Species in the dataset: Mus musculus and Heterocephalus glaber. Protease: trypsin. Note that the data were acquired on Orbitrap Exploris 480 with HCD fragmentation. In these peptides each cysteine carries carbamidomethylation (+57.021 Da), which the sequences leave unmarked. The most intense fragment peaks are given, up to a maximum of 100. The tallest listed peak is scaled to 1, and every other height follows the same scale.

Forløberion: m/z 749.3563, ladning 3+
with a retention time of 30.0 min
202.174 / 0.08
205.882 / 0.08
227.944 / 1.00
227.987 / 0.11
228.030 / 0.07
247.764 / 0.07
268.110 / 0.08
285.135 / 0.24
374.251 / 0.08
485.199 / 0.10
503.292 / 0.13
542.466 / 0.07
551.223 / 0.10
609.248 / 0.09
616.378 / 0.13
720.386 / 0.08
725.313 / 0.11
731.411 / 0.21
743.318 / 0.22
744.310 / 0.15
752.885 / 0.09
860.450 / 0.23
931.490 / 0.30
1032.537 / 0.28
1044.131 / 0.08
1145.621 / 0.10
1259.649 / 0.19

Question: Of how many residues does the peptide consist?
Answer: The peptide is 20 residues long.

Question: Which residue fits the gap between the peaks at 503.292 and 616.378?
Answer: Observed difference: 113.086. Matching residue: leucine or isoleucine (L/I). Residue mass: 113.084.

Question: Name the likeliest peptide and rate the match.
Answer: FHQDQSPM(ox)GGLTAEDIEKAR
Certainty: 95%

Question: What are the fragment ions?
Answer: [(285.14, "b2"), (374.25, "y3"), (485.20, "b8-H2O++"), (503.29, "y4"), (551.22, "b10++"), (616.38, "y5"), (725.31, "b6-H2O"), (731.41, "y6"), (743.32, "b6"), (860.45, "y7"), (931.49, "y8"), (1032.54, "y9"), (1145.62, "y10"), (1259.65, "y12")]

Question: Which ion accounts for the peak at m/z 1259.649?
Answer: m/z 1259.649 corresponds to y12, i.e. the last 12 residues (GGLTAEDIEKAR), charge 1+.

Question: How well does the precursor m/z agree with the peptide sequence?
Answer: Computed m/z 749.3551, giving +1.7 ppm error.